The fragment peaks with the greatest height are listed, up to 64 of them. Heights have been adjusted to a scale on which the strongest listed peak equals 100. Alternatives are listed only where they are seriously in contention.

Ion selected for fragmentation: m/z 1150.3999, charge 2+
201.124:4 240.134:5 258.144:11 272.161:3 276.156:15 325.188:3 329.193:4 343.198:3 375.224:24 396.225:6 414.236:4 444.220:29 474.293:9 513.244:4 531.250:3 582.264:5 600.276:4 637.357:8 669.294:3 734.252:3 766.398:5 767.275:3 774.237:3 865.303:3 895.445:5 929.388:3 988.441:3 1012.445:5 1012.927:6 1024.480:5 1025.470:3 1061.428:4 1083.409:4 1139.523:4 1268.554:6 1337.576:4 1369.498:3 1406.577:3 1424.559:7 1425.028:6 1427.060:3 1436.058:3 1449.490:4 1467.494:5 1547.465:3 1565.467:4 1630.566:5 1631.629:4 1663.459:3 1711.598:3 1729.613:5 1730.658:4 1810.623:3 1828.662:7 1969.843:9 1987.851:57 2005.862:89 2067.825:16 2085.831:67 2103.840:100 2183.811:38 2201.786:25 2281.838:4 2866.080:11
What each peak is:
276.156 → y2 +EK
375.224 → y3 +V
474.293 → y4 +V
637.357 → y5 +Y
766.398 → y6 +E
895.445 → y7 +E
1024.480 → y8 +E
1139.523 → y9 +D
1268.554 → y10 +E
329.193 → b3 +RTA
444.220 → b4 +D
531.250 → b5 +S
1663.459 → b13
258.144 → y2-H2O
1337.576 → y11-H3PO4
669.294 → y11-H3PO4^2
513.244 → b5-H2O
600.276 → b6-H3PO4
767.275 → b7-H3PO4
1565.467 → b13-H3PO4
Match: RTADSS[+79.9663]S[+79.9663]S[+79.9663]EDEEEYVVEK
Estimated confidence: 90%
Other candidates: RTADS[+79.9663]SS[+79.9663]S[+79.9663]EDEEEYVVEK (confidence 10%)
Modifications: phosphorylation on S6, phosphorylation on S7 and phosphorylation on S8 | Elemental formula: C83H133N22O48P3 | Calculated monoisotopic mass: 2298.7855 Da | Mass error: -0.1 ppm | Intensity explained: 22% | Bonds covered: 12 of 17 | Protein: Chromobox protein homolog 5 (CBX5, P45973) | Protein positions: 7-24 | Taxon: Homo sapiens | Order not shown by the fragments: R1-A3, E17-K18

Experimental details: Species of origin: Homo sapiens. Digestion: trypsin. Which instrument? Q Exactive HF-X. Multiply charged fragments may be listed at their singly charged m/z, since the data were charge-deconvoluted.